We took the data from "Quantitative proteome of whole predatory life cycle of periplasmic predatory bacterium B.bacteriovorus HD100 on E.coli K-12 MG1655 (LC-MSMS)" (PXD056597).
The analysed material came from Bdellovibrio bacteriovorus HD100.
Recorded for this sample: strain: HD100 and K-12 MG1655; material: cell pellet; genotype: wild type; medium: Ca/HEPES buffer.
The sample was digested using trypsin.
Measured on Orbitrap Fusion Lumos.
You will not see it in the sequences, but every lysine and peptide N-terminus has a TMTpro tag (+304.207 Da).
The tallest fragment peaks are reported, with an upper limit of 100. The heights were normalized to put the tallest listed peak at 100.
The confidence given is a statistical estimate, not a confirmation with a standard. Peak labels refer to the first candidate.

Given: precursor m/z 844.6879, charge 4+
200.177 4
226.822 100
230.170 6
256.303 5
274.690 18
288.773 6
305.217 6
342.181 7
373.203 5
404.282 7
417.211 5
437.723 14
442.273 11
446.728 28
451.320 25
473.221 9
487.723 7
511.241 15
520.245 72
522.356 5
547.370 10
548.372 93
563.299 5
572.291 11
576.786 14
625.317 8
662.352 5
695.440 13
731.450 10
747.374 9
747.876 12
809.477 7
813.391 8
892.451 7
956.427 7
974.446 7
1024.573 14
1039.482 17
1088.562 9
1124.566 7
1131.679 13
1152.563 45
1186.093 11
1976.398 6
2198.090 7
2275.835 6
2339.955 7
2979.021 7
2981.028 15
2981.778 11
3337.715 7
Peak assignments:
y1 +K 451.32
y2 +P 548.37
y2++ 274.69
y3 +F 695.44
y4 +N 809.48
y7 +GTG 1024.57
b1 +H 442.27
b3 +GY 662.35
b5 +TE 892.45
b5++ 446.73
b6 +M(+15.99) 1039.48
b6++ 520.25
b7 +I 1152.56
b7++ 576.79
b8++ +P 625.32
b10++ +PF 747.37
b4-H2O++ 373.20
b5-H2O++ 437.72
b6-H2O++ 511.24
b7-CH4SO 1088.56
a7 1124.57
internal PPF 342.18
internal PPFM 473.22
internal PPFMV 572.29
whole tag 305.22
b10++ isotope 747.88
Best match: HGYTEM(+15.99)IPPFMVNSNSLLGTGNFPK
P(correct): 0.99
Also possible: n/a
Elemental formula: C140[13C]14H237N33[15N]4O43S2
Calculated monoisotopic mass: 3374.7289 Da
Mass error: -1.9 ppm
Intensity explained: 63%
Bond coverage: 12 of 24
Source protein: Serine--tRNA ligase (serS, Q6MRK1)
Protein positions: 196-220
Neutral mass: 3374.722 Da